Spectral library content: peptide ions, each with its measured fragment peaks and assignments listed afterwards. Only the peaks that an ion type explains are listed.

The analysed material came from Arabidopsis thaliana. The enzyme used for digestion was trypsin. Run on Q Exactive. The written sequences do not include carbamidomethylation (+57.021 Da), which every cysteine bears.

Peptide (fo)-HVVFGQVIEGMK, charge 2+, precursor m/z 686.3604
<peaks>
  364.198 ... 32 [b3+]
  464.216 ... 15 [y4+]
  577.303 ... 22 [y5+]
  677.361 ... 39 [precursor-H2O++]
  696.346 ... 8 [b6+]
  795.407 ... 9 [b7+]
  861.453 ... 41 [y8+]
  1008.519 ... 100 [y9+]
  1107.589 ... 94 [y10+]
  1206.648 ... 15 [y11+]
</peaks>
Estimated confidence: highly likely

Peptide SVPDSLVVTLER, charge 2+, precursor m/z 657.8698
<peaks>
  413.203 ... 14 [int(PDSL)]
  518.297 ... 22 [y4+]
  564.817 ... 48 [y10++]
  617.365 ... 69 [y5+]
  716.431 ... 67 [y6+]
  916.549 ... 61 [y8+]
  1031.572 ... 61 [y9+]
  1128.623 ... 100 [y10+]
</peaks>
Estimated confidence: almost certain

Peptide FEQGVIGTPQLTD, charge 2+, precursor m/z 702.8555
<peaks>
  405.169 ... 18 [b3+]
  462.196 ... 24 [b4+]
  543.252 ... 12 [b5-H2O+]
  555.278 ... 28 [y5-H2O+]
  561.266 ... 38 [b5+]
  573.285 ... 100 [y5+]
  646.354 ... 8 [a6+]
  656.331 ... 11 [b6-H2O+]
  674.344 ... 26 [b6+]
  713.346 ... 17 [y7-H2O+]
  731.364 ... 10 [b7+]
  804.423 ... 7 [a8+]
  814.408 ... 21 [b8-H2O+]
  826.430 ... 11 [y8-H2O+]
  832.422 ... 24 [b8+]
  844.445 ... 20 [y8+]
  1039.519 ... 23 [b10-H2O+]
  1057.529 ... 18 [b10+]
</peaks>
Estimated confidence: almost certain